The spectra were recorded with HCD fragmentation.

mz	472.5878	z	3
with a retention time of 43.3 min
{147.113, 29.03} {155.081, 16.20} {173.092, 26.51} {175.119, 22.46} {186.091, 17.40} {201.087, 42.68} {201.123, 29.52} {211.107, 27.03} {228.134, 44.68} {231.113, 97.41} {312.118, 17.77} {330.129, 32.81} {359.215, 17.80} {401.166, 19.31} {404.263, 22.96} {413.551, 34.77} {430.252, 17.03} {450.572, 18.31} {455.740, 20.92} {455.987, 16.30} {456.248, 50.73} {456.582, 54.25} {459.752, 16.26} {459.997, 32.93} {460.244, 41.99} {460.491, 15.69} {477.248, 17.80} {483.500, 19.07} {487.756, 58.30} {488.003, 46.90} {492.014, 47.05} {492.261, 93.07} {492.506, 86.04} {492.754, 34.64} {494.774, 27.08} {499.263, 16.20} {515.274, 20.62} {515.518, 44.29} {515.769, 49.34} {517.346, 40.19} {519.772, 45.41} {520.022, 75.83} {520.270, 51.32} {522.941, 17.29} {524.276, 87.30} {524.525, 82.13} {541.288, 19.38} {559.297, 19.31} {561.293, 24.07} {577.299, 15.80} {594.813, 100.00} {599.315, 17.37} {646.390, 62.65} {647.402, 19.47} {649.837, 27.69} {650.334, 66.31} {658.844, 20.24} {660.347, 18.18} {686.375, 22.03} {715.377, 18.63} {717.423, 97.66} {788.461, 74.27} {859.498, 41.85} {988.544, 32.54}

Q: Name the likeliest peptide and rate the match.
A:
1. VQAEEAAAEITRK, probability 99%

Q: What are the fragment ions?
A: y1 = 147.113 | y3 = 404.263 | y4 = 517.346 | y5 = 646.390 | y6 = 717.423 | y6 2+ = 359.215 | y7 = 788.461 | y8 = 859.498 | y8 2+ = 430.252 | y9 = 988.544 | y9 2+ = 494.774 | y10 2+ = 559.297 | y11 2+ = 594.813 | y12 2+ = 658.844 | b2 = 228.134 | y12-H2O 2+ = 649.837 | y12-NH3 2+ = 650.334 | b2-NH3 = 211.107 | internal AEE-H2O = 312.118 | internal AEE = 330.129 | internal AEEA = 401.166

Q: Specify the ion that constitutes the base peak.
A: You are looking at y11 2+ at m/z 594.813, which corresponds to the last 11 residues (AEEAAAEITRK), charge 2+.

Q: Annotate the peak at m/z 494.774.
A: mz=494.774; ion=y9 2+; description=the last 9 residues (EAAAEITRK), charge 2+

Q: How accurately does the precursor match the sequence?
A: The error is 0.0 ppm relative to the theoretical m/z of 472.5878.

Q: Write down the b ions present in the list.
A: b2.